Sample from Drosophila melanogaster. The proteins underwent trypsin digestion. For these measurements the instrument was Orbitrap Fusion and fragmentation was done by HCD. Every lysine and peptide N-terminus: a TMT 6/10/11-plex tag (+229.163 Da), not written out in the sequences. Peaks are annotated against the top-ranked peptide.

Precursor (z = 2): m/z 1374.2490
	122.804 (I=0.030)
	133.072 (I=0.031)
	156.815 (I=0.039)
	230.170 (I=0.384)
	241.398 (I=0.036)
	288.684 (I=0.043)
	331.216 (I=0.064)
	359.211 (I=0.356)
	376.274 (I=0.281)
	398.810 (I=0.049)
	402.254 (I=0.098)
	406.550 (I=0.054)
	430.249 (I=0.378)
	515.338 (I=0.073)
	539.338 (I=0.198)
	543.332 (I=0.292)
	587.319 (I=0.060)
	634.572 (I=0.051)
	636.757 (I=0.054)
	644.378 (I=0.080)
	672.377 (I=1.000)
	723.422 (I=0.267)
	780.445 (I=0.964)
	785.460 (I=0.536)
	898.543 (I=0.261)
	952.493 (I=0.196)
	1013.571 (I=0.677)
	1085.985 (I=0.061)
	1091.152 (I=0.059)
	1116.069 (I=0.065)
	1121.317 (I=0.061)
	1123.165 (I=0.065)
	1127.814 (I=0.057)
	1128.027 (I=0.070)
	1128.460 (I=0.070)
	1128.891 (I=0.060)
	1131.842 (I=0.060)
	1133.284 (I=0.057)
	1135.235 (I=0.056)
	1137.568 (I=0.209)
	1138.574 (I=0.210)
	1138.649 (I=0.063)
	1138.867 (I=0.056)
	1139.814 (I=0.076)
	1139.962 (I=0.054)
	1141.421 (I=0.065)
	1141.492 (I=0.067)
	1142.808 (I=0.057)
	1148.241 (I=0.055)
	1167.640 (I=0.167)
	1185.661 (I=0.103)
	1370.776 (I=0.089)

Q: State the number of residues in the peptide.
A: Residues: 22.

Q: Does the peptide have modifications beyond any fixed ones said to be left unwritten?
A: Negative.

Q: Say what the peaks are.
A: 230.170 -> cleaved tag, 331.216 -> a1, 359.211 -> b1, 376.274 -> y1, 402.254 -> a2, 430.249 -> b2, 515.338 -> a3, 539.338 -> y2, 543.332 -> b3, 644.378 -> a4, 672.377 -> b4, 723.422 -> y4, 780.445 -> y5, 785.460 -> b5, 898.543 -> b6, 952.493 -> y7, 1013.571 -> b7, 1137.568 -> y9, 1138.574 -> y9+i, 1167.640 -> b9-H2O, 1185.661 -> b9

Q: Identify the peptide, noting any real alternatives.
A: EALELLDATLAQLANGDGPSYK (confident)

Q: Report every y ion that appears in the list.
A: y1, y2, y4, y5, y7 and y9.

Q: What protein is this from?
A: GEO08281p1 (Dmel\CG8066, Q9VFI3), residues 20 to 41.